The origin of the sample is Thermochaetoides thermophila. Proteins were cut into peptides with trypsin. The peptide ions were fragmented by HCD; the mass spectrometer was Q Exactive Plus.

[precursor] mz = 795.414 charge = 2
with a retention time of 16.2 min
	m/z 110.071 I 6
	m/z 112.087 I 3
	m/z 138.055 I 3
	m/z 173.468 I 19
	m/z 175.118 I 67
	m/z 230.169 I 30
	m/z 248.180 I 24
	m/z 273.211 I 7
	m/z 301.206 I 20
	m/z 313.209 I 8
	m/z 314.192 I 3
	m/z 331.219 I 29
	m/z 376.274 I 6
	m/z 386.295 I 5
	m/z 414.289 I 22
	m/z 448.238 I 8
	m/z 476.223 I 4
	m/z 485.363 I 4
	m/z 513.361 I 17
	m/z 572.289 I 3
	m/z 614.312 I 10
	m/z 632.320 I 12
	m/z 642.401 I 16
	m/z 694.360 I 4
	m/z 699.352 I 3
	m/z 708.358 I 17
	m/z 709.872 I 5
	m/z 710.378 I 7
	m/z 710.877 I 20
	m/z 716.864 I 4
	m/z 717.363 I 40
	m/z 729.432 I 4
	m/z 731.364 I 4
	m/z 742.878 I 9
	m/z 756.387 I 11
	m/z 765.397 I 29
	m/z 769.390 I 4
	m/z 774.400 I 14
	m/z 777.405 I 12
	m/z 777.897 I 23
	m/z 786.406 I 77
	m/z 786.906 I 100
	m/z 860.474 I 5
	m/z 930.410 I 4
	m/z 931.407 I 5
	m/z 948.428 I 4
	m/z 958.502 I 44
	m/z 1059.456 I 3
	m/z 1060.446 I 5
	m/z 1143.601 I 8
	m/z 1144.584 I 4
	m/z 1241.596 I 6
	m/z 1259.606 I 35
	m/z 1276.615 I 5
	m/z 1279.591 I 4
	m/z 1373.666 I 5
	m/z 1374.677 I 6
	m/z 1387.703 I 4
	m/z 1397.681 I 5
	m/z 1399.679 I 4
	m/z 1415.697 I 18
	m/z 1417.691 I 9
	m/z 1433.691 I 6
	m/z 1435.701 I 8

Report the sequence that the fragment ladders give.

At charge 2+, a precursor m/z of 795.414 gives a neutral mass of 1588.813 Da.

With water plus a proton (19.018) as the starting point, the y ladder from the C-terminus reads:
y1 175.118: +156.100 = R
y2 331.219: +156.101 = R
y4 632.320: +301.101 = tentatively D + W, order unknown
y 948.428: +316.108 = residues not identified by this step
From the final y ion to the full peptide (MH+): 641.39 = residues not identified by this step

The b ions, taken from the N-terminus, build up from a proton (1.007):
b1 301.206: +300.199 = A with the terminal +229.16
b2 414.289: +113.083 = L/I
b3 513.361: +99.072 = V
b4 642.401: +129.040 = E
b5 729.432: +87.031 = S
b 958.502: +229.070 = tentatively D + N, order unknown
b 1144.584: +186.082 = W
b 1259.606: +115.022 = D
b 1415.697: +156.091 = R
Spacing between the final b ion and MH+ minus water: 156.11 = R

The steps fix [TMT6plex]-ALVES[229.070]WDRR, where a mass stands for residues that they leave open. Each L may be isoleucine.

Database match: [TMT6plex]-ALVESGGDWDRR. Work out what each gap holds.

The gap of 229.070 is GGD, calculated 229.070.
Calculated mass 1588.816 Da; observed 1588.813 Da.

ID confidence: 99%
Matched peaks:
175.118 y1 +R
331.219 y2 +R
632.320 y4 +WD
948.428 y8
301.206 b1 +[TMT6plex]-A
414.289 b2 +L
513.361 b3 +V
642.401 b4 +E
729.432 b5 +S
958.502 b8 +GGD
1144.584 b9 +W
1259.606 b10 +D
1415.697 b11 +R
708.358 b11^2
313.209 y2-H2O
314.192 y2-NH3
614.312 y4-H2O
930.410 y8-H2O
931.407 y8-NH3
1059.456 y9-H2O
1060.446 y9-NH3
1241.596 b10-H2O
699.352 b11-H2O^2
273.211 a1
386.295 a2
485.363 a3
786.406 parent-H2O^2
786.906 parent-NH3^2
112.087 immonium R-NH3
230.169 cleaved tag